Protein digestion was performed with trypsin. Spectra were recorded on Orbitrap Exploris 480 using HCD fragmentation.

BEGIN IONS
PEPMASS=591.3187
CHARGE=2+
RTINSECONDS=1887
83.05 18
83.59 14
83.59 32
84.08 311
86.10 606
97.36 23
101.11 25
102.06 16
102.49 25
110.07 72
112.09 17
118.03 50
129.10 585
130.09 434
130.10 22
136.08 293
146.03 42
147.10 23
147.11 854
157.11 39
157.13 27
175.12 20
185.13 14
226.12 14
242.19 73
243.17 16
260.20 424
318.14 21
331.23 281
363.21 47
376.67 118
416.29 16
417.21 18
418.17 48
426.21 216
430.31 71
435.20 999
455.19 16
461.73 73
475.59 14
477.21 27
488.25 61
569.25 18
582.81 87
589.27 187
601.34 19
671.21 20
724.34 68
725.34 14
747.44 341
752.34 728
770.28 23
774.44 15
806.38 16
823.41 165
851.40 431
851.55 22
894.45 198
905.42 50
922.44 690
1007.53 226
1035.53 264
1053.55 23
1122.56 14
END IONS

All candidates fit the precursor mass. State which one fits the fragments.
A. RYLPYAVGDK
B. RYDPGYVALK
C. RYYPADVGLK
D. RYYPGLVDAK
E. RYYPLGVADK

Final answer: B, RYDPGYVALK.

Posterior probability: 99%
Ion assignments: 84.08 imm(K-NH3), 86.10 imm(L/I), 101.11 imm(K), 112.09 imm(R-NH3), 129.10 y1-H2O, 130.09 y1-NH3, 136.08 imm(Y), 147.11 y1, 157.13 internal-AL-CO, 185.13 internal-AL, 242.19 y2-H2O, 243.17 y2-NH3, 260.20 y2, 318.14 internal-PGY, 331.23 y3, 376.67 b6²⁺, 417.21 internal-PGYV, 418.17 b3-NH3, 426.21 b7²⁺, 430.31 y4, 435.20 b3, 461.73 b8²⁺, 488.25 internal-PGYVA, 582.81 parent-NH3²⁺, 589.27 b5, 601.34 internal-PGYVAL, 724.34 a6, 747.44 y7, 752.34 b6, 823.41 a7, 851.40 b7, 894.45 a8, 905.42 b8-NH3, 922.44 b8, 1007.53 a9, 1035.53 b9